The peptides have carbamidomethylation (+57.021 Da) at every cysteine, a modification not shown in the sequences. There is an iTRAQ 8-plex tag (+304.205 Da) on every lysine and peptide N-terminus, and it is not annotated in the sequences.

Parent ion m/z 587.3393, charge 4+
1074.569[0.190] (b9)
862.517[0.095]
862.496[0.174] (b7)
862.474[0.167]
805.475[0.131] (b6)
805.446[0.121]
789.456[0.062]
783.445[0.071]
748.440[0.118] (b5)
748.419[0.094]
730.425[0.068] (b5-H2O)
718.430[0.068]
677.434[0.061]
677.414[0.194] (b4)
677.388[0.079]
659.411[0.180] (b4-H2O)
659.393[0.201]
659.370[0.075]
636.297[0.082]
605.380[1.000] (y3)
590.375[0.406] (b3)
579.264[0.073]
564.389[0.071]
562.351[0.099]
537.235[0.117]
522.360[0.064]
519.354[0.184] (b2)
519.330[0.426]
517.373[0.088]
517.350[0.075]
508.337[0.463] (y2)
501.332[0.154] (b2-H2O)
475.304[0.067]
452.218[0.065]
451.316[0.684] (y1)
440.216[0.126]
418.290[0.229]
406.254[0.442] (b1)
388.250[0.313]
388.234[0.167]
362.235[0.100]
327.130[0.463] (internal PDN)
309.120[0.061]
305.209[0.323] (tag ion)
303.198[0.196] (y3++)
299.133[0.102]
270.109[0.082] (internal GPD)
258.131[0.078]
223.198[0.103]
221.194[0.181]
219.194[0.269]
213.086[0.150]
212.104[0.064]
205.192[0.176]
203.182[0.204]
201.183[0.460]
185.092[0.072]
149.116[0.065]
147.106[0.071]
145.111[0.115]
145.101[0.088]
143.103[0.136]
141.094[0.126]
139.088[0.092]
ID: TLASAGGPDNLVLLDPGK (very high)
Formula: C90[13C]14H176N26[15N]2O32
Backbone bonds with an ion: 11 of 17
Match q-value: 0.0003
Precursor neutral mass: 2345.328 Da

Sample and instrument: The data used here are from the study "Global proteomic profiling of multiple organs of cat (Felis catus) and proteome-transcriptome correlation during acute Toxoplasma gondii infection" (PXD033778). The biological material was derived from Felis catus. Conditions of this sample: time: 7 days post-infection. Proteolysis: trypsin. The instrument was TripleTOF 5600.